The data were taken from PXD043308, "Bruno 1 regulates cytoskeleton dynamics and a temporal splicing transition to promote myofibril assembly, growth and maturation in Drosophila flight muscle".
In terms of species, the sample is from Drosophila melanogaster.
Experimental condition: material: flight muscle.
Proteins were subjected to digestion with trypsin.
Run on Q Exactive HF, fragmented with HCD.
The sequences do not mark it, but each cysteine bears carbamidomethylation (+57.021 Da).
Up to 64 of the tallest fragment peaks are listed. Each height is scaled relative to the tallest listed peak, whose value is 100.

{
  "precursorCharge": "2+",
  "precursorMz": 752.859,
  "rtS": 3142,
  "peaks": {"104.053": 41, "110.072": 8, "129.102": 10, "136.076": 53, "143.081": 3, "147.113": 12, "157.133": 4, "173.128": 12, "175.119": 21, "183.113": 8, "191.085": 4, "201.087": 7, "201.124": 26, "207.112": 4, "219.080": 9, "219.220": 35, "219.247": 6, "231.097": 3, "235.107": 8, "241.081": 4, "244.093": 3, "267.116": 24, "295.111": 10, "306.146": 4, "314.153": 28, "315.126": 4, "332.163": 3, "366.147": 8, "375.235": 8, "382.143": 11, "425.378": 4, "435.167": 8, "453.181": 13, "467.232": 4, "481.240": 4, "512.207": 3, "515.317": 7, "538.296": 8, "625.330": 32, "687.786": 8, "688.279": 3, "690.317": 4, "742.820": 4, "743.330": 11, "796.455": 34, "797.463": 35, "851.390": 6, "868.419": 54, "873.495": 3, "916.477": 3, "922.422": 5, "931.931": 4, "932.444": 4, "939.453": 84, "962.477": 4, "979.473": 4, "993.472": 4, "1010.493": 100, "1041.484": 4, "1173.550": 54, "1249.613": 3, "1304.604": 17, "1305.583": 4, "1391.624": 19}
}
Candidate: ISMYAANESYSIR, probability 0.99
PTMs: none
Chemical formula: C65H101N17O22S
Theoretical neutral mass: 1503.7028 Da
Cleavages seen: 10 of 12
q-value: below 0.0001
Order not shown by the fragments: N7-E8, S11-I12
Peak assignments: immonium M = 104.053, immonium Y = 136.076, internal AA = 143.081, a2 = 173.128, y1 = 175.119, b2-H2O = 183.113, internal SM-CO = 191.085, b2 = 201.124, internal YA-CO = 207.112, internal SM = 219.080, internal YA = 235.107, internal NE = 244.093, internal MY-CO = 267.116, internal MY = 295.111, internal YAA = 306.146, b3-H2O = 314.153, b3 = 332.163, internal MYA = 366.147, y3 = 375.235, internal SMY = 382.143, internal SMYA = 453.181, y4 = 538.296, y5 = 625.330, y7-NH3 = 851.390, y7 = 868.419, y8-NH3 = 922.422, y8 = 939.453, y9-NH3 = 993.472, y9 = 1010.493, y10 = 1173.550, y11 = 1304.604, y12 = 1391.624